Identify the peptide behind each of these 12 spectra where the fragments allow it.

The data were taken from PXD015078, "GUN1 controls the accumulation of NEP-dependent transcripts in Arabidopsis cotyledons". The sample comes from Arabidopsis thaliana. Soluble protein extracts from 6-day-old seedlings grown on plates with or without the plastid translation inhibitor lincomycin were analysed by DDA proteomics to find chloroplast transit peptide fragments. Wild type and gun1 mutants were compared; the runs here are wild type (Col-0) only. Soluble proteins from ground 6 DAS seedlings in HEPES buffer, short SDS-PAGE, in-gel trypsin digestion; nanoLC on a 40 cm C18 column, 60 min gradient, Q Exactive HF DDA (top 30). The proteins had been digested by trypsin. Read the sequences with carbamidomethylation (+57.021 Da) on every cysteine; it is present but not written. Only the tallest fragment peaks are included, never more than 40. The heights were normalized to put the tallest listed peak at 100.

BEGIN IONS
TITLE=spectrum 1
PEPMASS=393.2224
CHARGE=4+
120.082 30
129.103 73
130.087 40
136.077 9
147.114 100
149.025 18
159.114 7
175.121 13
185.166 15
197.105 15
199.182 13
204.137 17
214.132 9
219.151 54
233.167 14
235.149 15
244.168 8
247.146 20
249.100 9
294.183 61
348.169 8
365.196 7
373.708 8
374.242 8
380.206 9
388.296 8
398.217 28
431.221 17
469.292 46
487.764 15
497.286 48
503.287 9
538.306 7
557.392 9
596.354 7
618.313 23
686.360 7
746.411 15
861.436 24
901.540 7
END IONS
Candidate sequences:
1. GRPSVVIDKDEGLGK 0.99
Elemental formula: C67H116N20O23 | Precursor mass error: +5.3 ppm
Marked peaks:
| m/z | ion |
|---|---|
| 129.103 | y1-H2O |
| 130.087 | y1-NH3 |
| 147.114 | y1 |
| 159.114 | y3++ |
| 197.105 | b2-NH3 |
| 204.137 | y2 |
| 214.132 | b2 |
| 365.196 | y7-NH3++ |
| 373.708 | y7++ |
| 374.242 | y4 |
| 380.206 | b4-H2O |
| 398.217 | b4 |
| 431.221 | y8++ |
| 469.292 | a5 |
| 487.764 | y9++ |
| 497.286 | b5 |
| 503.287 | y5 |
| 596.354 | b6 |
| 618.313 | y6 |
| 746.411 | y7 |
| 861.436 | y8 |

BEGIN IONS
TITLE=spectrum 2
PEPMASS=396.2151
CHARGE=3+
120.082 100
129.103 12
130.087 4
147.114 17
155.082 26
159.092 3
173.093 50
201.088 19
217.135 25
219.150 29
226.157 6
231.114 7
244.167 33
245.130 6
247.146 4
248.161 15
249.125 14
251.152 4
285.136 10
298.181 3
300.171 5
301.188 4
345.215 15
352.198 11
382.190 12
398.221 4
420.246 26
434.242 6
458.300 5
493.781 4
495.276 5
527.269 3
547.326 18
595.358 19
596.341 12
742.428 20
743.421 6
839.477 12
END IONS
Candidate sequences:
1. AEFPFHITPK 0.99
Elemental formula: C58H83N13O14 | Precursor mass error: +4.4 ppm
Marked peaks:
| m/z | ion |
|---|---|
| 120.082 | imm(F) |
| 129.103 | y1-H2O |
| 130.087 | y1-NH3 |
| 147.114 | y1 |
| 173.093 | a2 |
| 201.088 | b2 |
| 217.135 | int(FP-CO) |
| 226.157 | y2-H2O |
| 244.167 | y2 |
| 245.130 | int(FP) |
| 251.152 | int(HI) |
| 285.136 | int(FH) |
| 298.181 | y5++ |
| 345.215 | y3 |
| 352.198 | int(HIT) |
| 382.190 | int(PFH) |
| 398.221 | int(FHI) |
| 420.246 | y7++ |
| 458.300 | y4 |
| 493.781 | y8++ |
| 495.276 | int(PFHI) |
| 595.358 | y5 |
| 742.428 | y6 |
| 839.477 | y7 |

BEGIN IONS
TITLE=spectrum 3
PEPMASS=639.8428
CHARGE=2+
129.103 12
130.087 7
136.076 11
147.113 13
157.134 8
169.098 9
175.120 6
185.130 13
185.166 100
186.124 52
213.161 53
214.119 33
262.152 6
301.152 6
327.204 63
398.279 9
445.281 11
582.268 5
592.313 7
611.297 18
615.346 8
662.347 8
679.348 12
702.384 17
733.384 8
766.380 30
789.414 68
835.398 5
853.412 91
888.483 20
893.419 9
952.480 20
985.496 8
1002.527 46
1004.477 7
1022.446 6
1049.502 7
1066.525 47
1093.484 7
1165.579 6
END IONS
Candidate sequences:
1. IVNVSSSM(+15.99)GQLK 0.99
Elemental formula: C53H95N15O19S | Precursor mass error: +4.8 ppm
Marked peaks:
| m/z | ion |
|---|---|
| 129.103 | y1-H2O |
| 130.087 | y1-NH3 |
| 147.113 | y1 |
| 185.166 | a2 |
| 186.124 | int(VN-CO) |
| 213.161 | b2 |
| 214.119 | int(VN) |
| 301.152 | int(NVS) |
| 327.204 | b3 |
| 445.281 | y4 |
| 592.313 | y5 |
| 615.346 | y6-CH4SO |
| 679.348 | y6 |
| 702.384 | y7-CH4SO |
| 766.380 | y7 |
| 789.414 | y8-CH4SO |
| 835.398 | y8-H2O |
| 853.412 | y8 |
| 888.483 | y9-CH4SO |
| 952.480 | y9 |
| 1002.527 | y10-CH4SO |
| 1049.502 | y10-NH3 |
| 1066.525 | y10 |

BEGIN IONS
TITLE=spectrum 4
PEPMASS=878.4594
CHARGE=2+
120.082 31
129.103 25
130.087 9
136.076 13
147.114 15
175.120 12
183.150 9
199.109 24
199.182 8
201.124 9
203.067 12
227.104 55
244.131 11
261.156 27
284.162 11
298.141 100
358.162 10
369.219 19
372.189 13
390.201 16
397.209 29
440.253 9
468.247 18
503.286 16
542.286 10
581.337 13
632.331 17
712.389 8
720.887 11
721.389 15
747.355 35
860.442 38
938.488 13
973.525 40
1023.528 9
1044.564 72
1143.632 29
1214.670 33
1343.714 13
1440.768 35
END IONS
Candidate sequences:
1. DSLPEAVALLDEIENK 0.99
Elemental formula: C76H126N18O29 | Precursor mass error: +5.9 ppm
Marked peaks:
| m/z | ion |
|---|---|
| 129.103 | y1-H2O |
| 130.087 | y1-NH3 |
| 147.114 | y1 |
| 199.109 | int(PE-CO) |
| 201.124 | int(SL) |
| 203.067 | b2 |
| 227.104 | int(PE) |
| 244.131 | y2-NH3 |
| 261.156 | y2 |
| 298.141 | b3-H2O |
| 358.162 | int(LDE) |
| 372.189 | y3-H2O |
| 390.201 | y3 |
| 397.209 | int(PEAV) |
| 468.247 | int(PEAVA) |
| 503.286 | y4 |
| 581.337 | int(PEAVAL) |
| 632.331 | y5 |
| 720.887 | y13++ |
| 721.389 | y13++ 13C |
| 747.355 | y6 |
| 860.442 | y7 |
| 973.525 | y8 |
| 1044.564 | y9 |
| 1143.632 | y10 |
| 1214.670 | y11 |
| 1343.714 | y12 |
| 1440.768 | y13 |

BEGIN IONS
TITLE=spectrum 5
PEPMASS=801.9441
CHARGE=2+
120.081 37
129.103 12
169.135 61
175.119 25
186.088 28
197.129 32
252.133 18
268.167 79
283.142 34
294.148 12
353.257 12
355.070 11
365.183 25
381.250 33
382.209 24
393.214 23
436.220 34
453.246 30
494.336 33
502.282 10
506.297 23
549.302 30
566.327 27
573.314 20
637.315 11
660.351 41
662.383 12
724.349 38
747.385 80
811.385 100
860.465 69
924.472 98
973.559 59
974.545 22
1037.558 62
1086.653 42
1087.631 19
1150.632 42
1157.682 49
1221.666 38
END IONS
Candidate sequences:
1. ANPVALLLSSAMM(+15.99)LR 0.55
2. ANPVALLLSSAM(+15.99)MLR 0.45
The doubt is over which residue is modified.
Marked peaks (top candidate):
| m/z | ion |
|---|---|
| 169.135 | int(PV-CO) |
| 175.119 | y1 |
| 186.088 | b2 |
| 197.129 | int(PV) |
| 268.167 | int(PVA) |
| 283.142 | b3 |
| 365.183 | b4-NH3 |
| 381.250 | int(PVAL) |
| 382.209 | b4 |
| 436.220 | b5-NH3 |
| 453.246 | b5 |
| 494.336 | int(PVALL) |
| 502.282 | y4-CH4SO |
| 549.302 | b6-NH3 |
| 566.327 | b6 |
| 637.315 | y5 |
| 660.351 | y6-CH4SO |
| 662.383 | b7-NH3 |
| 724.349 | y6 |
| 747.385 | y7-CH4SO |
| 811.385 | y7 |
| 860.465 | y8-CH4SO |
| 924.472 | y8 |
| 1037.558 | y9 |
| 1150.632 | y10 |
| 1221.666 | y11 |

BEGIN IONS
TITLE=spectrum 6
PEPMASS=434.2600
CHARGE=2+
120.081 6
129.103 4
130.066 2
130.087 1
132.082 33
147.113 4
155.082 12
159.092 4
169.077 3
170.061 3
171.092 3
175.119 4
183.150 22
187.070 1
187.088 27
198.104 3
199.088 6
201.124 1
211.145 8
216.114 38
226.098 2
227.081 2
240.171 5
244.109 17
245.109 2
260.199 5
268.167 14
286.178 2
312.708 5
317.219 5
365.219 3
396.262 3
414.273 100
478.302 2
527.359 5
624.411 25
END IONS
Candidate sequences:
1. GWPIPGIK 0.99
Elemental formula: C43H66N10O9 | Precursor mass error: +4.6 ppm
Marked peaks:
| m/z | ion |
|---|---|
| 129.103 | y1-H2O |
| 130.087 | y1-NH3 |
| 147.113 | y1 |
| 155.082 | int(PG) |
| 159.092 | imm(W) |
| 183.150 | int(PI-CO) |
| 211.145 | int(PI) |
| 216.114 | a2 |
| 226.098 | b2-H2O |
| 244.109 | b2 |
| 260.199 | y2 |
| 268.167 | int(IPG) |
| 312.708 | y6++ |
| 317.219 | y3 |
| 365.219 | int(PIPG) |
| 396.262 | y4-H2O |
| 414.273 | y4 |
| 478.302 | int(PIPGI) |
| 527.359 | y5 |
| 624.411 | y6 |

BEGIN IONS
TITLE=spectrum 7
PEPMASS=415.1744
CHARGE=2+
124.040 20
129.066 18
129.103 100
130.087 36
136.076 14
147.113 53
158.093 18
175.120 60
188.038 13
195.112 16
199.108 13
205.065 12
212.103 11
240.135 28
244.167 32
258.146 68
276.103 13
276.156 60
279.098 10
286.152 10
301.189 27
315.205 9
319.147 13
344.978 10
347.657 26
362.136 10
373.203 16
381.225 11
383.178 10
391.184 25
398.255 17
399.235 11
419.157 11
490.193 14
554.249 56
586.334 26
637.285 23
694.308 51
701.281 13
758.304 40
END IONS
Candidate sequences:
1. AGM(+15.99)YDEK 0.99
Elemental formula: C34H52N8O14S | Precursor mass error: +2.3 ppm
Marked peaks:
| m/z | ion |
|---|---|
| 129.066 | b2 |
| 129.103 | y1-H2O |
| 130.087 | y1-NH3 |
| 136.076 | imm(Y) |
| 147.113 | y1 |
| 212.103 | b3-CH4SO |
| 258.146 | y2-H2O |
| 276.103 | b3 |
| 276.156 | y2 |
| 383.178 | prec-CH4SO++ |
| 391.184 | y3 |
| 490.193 | b5-CH4SO |
| 554.249 | y4 |
| 637.285 | y5-CH4SO |
| 694.308 | y6-CH4SO |
| 701.281 | y5 |
| 758.304 | y6 |

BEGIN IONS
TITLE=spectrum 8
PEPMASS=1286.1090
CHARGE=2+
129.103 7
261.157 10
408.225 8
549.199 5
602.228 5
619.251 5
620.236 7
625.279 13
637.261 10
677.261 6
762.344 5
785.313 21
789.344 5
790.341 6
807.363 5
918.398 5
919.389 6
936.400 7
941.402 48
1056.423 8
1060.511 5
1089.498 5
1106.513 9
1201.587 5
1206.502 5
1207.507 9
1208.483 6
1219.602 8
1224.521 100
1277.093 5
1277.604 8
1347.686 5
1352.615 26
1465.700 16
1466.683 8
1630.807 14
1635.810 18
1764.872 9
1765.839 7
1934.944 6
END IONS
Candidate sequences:
1. SSGGYNAGLEGLLKPADGVCGCFNK 0.99
Elemental formula: C109H171N31O37S2 | Precursor mass error: +5.5 ppm
Marked peaks:
| m/z | ion |
|---|---|
| 129.103 | y1-H2O |
| 261.157 | y2 |
| 408.225 | y3 |
| 549.199 | b6-NH3 |
| 619.251 | b7-H2O |
| 620.236 | b7-NH3 |
| 625.279 | y5 |
| 637.261 | b7 |
| 677.261 | b8-NH3 |
| 785.313 | y6 |
| 789.344 | b9-H2O |
| 790.341 | b9-NH3 |
| 807.363 | b9 |
| 918.398 | b10-H2O |
| 919.389 | b10-NH3 |
| 936.400 | b10 |
| 941.402 | y8 |
| 1056.423 | y9 |
| 1060.511 | y20++ |
| 1089.498 | b12-NH3 |
| 1106.513 | b12 |
| 1201.587 | b13-H2O |
| 1206.502 | y11-H2O |
| 1207.507 | y11-NH3 |
| 1219.602 | b13 |
| 1224.521 | y11 |
| 1277.093 | prec-H2O++ |
| 1277.604 | prec-NH3++ |
| 1347.686 | b14 |
| 1352.615 | y12 |
| 1465.700 | y13 |
| 1630.807 | b17 |
| 1635.810 | y15 |
| 1764.872 | y16 |
| 1934.944 | y18 |

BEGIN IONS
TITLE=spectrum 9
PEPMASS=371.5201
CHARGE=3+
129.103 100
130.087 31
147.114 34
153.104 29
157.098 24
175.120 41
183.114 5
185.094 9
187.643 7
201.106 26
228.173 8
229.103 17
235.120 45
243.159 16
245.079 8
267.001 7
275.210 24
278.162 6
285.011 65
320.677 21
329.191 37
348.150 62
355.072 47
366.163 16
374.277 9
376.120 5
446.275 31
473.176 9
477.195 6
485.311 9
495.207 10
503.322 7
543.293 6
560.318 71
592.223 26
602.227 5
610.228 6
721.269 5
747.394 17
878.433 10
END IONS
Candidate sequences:
1. HPMEDEVKK 0.99
Elemental formula: C47H77N13O16S | Precursor mass error: +4.7 ppm
Marked peaks:
| m/z | ion |
|---|---|
| 129.103 | y1-H2O |
| 130.087 | y1-NH3 |
| 147.114 | y1 |
| 187.643 | y3++ |
| 235.120 | b2 |
| 243.159 | y4-H2O++ |
| 275.210 | y2 |
| 348.150 | b3-H2O |
| 366.163 | b3 |
| 374.277 | y3 |
| 376.120 | int(MED) |
| 473.176 | int(PMED) |
| 477.195 | b4-H2O |
| 485.311 | y4-H2O |
| 495.207 | b4 |
| 503.322 | y4 |
| 592.223 | b5-H2O |
| 610.228 | b5 |
| 721.269 | b6-H2O |
| 747.394 | y6 |
| 878.433 | y7 |

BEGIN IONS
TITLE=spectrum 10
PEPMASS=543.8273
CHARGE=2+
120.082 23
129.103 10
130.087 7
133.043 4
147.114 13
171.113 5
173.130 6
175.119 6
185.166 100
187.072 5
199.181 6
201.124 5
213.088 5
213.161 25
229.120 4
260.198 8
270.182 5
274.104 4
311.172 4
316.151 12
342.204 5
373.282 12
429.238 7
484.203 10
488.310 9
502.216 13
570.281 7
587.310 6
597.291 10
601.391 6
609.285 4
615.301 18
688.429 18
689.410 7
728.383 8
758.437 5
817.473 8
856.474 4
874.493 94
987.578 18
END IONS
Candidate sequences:
1. VLGESLDLIK 0.99
Elemental formula: C49H87N11O16 | Precursor mass error: +6.3 ppm
Marked peaks:
| m/z | ion |
|---|---|
| 129.103 | y1-H2O |
| 130.087 | y1-NH3 |
| 147.114 | y1 |
| 171.113 | int(LG) |
| 173.130 | int(SL-CO) |
| 185.166 | a2 |
| 187.072 | int(GE) |
| 201.124 | int(SL) |
| 213.161 | b2 |
| 229.120 | int(LD) |
| 260.198 | y2 |
| 270.182 | b3 |
| 274.104 | int(GES) |
| 316.151 | int(SLD) |
| 342.204 | int(LDL) |
| 373.282 | y3 |
| 429.238 | y8-NH3++ |
| 488.310 | y4 |
| 601.391 | y5 |
| 688.429 | y6 |
| 817.473 | y7 |
| 856.474 | y8-H2O |
| 874.493 | y8 |
| 987.578 | y9 |

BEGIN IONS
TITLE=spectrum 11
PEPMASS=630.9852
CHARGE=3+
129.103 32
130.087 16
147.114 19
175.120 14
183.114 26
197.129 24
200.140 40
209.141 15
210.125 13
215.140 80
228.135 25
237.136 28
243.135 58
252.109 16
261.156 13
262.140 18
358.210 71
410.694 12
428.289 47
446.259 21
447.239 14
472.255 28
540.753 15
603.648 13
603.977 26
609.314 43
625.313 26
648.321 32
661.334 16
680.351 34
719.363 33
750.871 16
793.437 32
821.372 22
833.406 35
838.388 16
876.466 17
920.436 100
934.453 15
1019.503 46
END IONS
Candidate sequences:
1. QVVHVDCIM(+15.99)LAHNPGGK 0.99
Elemental formula: C80H131N25O24S2 | Precursor mass error: +5.1 ppm
Marked peaks:
| m/z | ion |
|---|---|
| 129.103 | y1-H2O |
| 130.087 | y1-NH3 |
| 147.114 | y1 |
| 200.140 | a2 |
| 209.141 | int(VH-CO) |
| 210.125 | b2-H2O |
| 228.135 | b2 |
| 237.136 | int(VH) |
| 252.109 | int(HN) |
| 261.156 | y3 |
| 358.210 | y4 |
| 410.694 | b7-H2O++ |
| 446.259 | b4-H2O |
| 447.239 | b4-NH3 |
| 472.255 | y5 |
| 540.753 | b9-H2O++ |
| 609.314 | y6 |
| 625.313 | prec-NH3+++ |
| 661.334 | b6-NH3 |
| 680.351 | y7 |
| 793.437 | y8 |
| 821.372 | b7-NH3 |
| 838.388 | b7 |
| 934.453 | b8-NH3 |

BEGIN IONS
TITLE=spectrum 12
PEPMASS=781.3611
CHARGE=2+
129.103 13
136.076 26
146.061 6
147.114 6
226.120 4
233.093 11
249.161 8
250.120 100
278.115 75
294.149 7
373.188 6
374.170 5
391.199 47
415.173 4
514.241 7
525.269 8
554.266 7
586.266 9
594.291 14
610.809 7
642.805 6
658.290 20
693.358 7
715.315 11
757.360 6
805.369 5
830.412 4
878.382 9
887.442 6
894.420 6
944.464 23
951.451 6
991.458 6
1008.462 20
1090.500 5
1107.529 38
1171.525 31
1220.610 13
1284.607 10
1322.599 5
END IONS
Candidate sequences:
1. NYIYGGHVSNYM(+15.99)K 0.99
Elemental formula: C70H100N18O21S | Precursor mass error: +2.9 ppm
Marked peaks:
| m/z | ion |
|---|---|
| 129.103 | y1-H2O |
| 136.076 | imm(Y) |
| 147.114 | y1 |
| 250.120 | a2 |
| 278.115 | b2 |
| 294.149 | y2 |
| 373.188 | b3-H2O |
| 374.170 | b3-NH3 |
| 391.199 | b3 |
| 415.173 | int(YGGH) |
| 554.266 | b4 |
| 586.266 | y10++ |
| 594.291 | y5-CH4SO |
| 610.809 | y11-CH4SO++ |
| 642.805 | y11++ |
| 658.290 | y5 |
| 693.358 | y6-CH4SO |
| 757.360 | y6 |
| 805.369 | b7 |
| 887.442 | y8-CH4SO |
| 894.420 | y7 |
| 944.464 | y9-CH4SO |
| 951.451 | y8 |
| 991.458 | b9 |
| 1008.462 | y9 |
| 1107.529 | y10-CH4SO |
| 1171.525 | y10 |
| 1220.610 | y11-CH4SO |
| 1284.607 | y11 |